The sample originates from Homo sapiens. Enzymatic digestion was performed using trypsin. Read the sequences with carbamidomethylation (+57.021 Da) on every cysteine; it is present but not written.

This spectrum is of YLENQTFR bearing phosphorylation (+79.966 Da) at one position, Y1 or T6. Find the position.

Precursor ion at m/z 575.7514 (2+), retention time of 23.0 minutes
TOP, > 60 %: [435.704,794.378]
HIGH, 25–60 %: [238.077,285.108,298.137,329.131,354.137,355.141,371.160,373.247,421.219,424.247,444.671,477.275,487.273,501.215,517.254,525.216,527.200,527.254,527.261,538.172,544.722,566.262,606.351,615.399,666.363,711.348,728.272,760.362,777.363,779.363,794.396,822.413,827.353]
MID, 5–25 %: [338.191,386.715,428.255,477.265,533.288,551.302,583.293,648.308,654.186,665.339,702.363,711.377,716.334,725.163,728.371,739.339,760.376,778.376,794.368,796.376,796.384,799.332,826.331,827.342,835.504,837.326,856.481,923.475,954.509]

y4 at 551.302, y5 at 665.339 and y6 at 794.378 can be matched with the modification on Y1, but not with it on T6. Y1 is the site: Y[+79.9663]LENQTFR.

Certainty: very high, 98%
Fragment matches:
- 551.302: y4
- 665.339: y5
- 794.378: y6
- 728.272: b5
- 533.288: y4-H2O
- 648.308: y5-NH3
- 777.363: y6-NH3
- 329.131: a2